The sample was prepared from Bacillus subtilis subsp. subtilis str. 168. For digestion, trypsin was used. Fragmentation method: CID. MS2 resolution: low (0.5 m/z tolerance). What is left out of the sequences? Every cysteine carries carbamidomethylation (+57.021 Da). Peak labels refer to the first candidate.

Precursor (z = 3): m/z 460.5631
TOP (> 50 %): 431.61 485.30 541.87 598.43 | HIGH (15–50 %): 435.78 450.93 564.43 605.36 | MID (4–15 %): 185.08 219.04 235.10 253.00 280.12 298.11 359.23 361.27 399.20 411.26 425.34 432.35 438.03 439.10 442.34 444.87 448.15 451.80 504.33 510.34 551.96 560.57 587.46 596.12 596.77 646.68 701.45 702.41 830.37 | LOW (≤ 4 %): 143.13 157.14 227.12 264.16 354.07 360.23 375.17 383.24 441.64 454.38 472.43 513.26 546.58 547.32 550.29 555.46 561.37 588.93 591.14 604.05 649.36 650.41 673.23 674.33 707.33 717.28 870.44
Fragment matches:
253.00 y2
513.26 y4
707.33 y6
870.44 y7
435.78 y7^2
485.30 y8^2
541.87 y9^2
598.43 y10^2
399.20 y10^3
431.61 y11^3
185.08 b2
298.11 b3
411.26 b4
510.34 b5
673.23 b6
564.43 b10^2
280.12 b3-18
157.14 a2
ID: SPILVYGHMEPH [high, 99%]
Modifications: none
Matched intensity: 62%
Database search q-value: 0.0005
Source protein: D-alanine--D-alanyl carrier protein ligase (dltA, P39581)
Protein's organism: Bacillus subtilis
Order not fixed by the main ion series: G7-H8, M9-E10, P11-H12